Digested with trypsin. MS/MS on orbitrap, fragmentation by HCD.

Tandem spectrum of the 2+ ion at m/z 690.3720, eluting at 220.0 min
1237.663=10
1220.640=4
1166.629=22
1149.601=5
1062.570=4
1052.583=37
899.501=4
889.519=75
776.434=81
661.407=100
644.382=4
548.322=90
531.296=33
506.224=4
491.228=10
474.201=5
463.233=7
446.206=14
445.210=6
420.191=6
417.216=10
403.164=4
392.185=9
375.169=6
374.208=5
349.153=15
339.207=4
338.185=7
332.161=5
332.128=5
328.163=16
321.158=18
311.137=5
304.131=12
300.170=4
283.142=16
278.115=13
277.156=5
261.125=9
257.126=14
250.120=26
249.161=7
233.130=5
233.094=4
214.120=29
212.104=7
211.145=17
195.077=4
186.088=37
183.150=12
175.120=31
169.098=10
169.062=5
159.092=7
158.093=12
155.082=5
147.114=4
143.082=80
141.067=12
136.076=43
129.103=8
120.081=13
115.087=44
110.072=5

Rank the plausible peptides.
AAANYLDLPLYR
Probability correct: 99%

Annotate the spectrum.
a2 at 115.09, Imm-Y at 136.08, b2 at 143.08, y1-NH3 at 158.09, y1 at 175.12, int. LP-CO at 183.15, int. AN at 186.09, int. LP at 211.15, b3 at 214.12, int. YL-CO at 249.16, int. NY-CO at 250.12, int. AAN at 257.13, int. YL at 277.16, int. NY at 278.12, a4 at 300.17, b4-NH3 at 311.14, y2-NH3 at 321.16, b4 at 328.16, y2 at 338.19, int. ANY at 349.15, int. PLY at 374.21, int. YLD at 392.19, int. AANY at 420.19, a5 at 463.23, b5-NH3 at 474.20, b5 at 491.23, int. NYLD at 506.22, y4-NH3 at 531.30, y4 at 548.32, y5-NH3 at 644.38, y5 at 661.41, y6 at 776.43, y7 at 889.52, y8 at 1052.58, y9-NH3 at 1149.60, y9 at 1166.63, y10-NH3 at 1220.64, y10 at 1237.66

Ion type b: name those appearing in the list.
b2, b3, b4 and b5.

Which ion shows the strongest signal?
m/z 661.407: y5, the last 5 residues (LPLYR), charge 1+.